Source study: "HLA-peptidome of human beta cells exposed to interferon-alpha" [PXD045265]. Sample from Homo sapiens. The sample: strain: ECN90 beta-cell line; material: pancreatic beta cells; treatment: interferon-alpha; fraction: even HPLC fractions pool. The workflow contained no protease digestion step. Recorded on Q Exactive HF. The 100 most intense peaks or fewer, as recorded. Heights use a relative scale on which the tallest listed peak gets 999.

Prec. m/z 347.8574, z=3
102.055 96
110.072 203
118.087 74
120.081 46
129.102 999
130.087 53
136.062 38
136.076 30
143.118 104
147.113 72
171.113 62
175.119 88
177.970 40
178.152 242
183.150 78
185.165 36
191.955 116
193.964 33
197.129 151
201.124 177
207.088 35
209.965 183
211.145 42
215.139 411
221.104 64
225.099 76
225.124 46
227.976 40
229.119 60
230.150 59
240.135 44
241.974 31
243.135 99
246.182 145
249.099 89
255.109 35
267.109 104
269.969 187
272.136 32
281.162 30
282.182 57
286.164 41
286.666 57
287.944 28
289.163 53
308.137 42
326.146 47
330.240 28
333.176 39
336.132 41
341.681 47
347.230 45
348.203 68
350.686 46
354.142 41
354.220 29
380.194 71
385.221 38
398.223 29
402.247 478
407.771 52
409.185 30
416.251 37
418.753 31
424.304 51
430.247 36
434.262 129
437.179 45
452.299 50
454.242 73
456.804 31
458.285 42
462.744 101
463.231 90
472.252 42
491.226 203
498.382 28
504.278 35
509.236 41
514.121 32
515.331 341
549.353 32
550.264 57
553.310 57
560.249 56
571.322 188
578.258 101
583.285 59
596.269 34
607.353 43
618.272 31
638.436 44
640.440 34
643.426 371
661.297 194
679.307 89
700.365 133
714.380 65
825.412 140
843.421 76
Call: VELEHSTKV 99%
Modifications: none
Molecular formula: C45H76N12O16
Share of listed intensity explained: 17%
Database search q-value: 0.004
Source protein: Nuclear protein MDM1 (MDM1, Q8TC05)
Position in protein: 150-158
Organism: Homo sapiens
What each peak is: immonium E at 102.055; immonium H at 110.072; y1 at 118.087; a2 at 201.124; b2 at 229.119; y2 at 246.182; y5²⁺ at 286.164; y6-H2O²⁺ at 341.681; y6²⁺ at 350.686; y7-H2O²⁺ at 398.223; y4-H2O at 416.251; y4 at 434.262; b8²⁺ at 462.744; y5-H2O at 553.310; y5 at 571.322; y6 at 700.365